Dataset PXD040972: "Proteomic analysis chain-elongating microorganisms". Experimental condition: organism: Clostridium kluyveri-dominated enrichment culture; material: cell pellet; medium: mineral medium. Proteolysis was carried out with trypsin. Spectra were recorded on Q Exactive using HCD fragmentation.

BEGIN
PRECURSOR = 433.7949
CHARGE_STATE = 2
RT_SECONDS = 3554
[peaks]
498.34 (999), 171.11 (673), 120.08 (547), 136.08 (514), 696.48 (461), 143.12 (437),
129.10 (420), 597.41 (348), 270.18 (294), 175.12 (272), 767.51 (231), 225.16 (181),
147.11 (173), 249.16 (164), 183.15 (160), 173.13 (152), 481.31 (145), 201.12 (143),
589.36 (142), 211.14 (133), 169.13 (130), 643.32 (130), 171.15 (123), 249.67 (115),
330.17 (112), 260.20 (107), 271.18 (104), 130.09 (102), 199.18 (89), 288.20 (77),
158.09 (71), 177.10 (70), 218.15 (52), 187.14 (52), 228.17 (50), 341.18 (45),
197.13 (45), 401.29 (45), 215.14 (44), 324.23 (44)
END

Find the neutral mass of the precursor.
The neutral mass is 865.575 Da, from (m/z − 1.00728) × 2.

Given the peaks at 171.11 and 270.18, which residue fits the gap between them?
Measured gap 99.07 versus residue mass 99.07: a match to valine (V).

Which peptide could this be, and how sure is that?
VAVVPILR (99%)

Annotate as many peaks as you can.
175.12 is y1 +R, 288.20 is y2 +L, 401.29 is y3 +I, 498.34 is y4 +P, 249.67 is y4++, 597.41 is y5 +V, 696.48 is y6 +V, 767.51 is y7 +A, 171.11 is b2 +VA, 270.18 is b3 +V, 158.09 is y1-NH3, 271.18 is y2-NH3, 481.31 is y4-NH3, 143.12 is a2, 169.13 is int(VP-CO), 183.15 is int(PI-CO), 197.13 is int(VP), 211.14 is int(PI), 324.23 is int(PIL)

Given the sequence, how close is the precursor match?
Calculation gives m/z 433.7947, hence an error of +0.4 ppm.

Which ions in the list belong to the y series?
y1, y2, y3, y4, y5, y6 and y7.

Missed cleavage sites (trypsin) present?
Zero missed sites.

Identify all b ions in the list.
b2 and b3.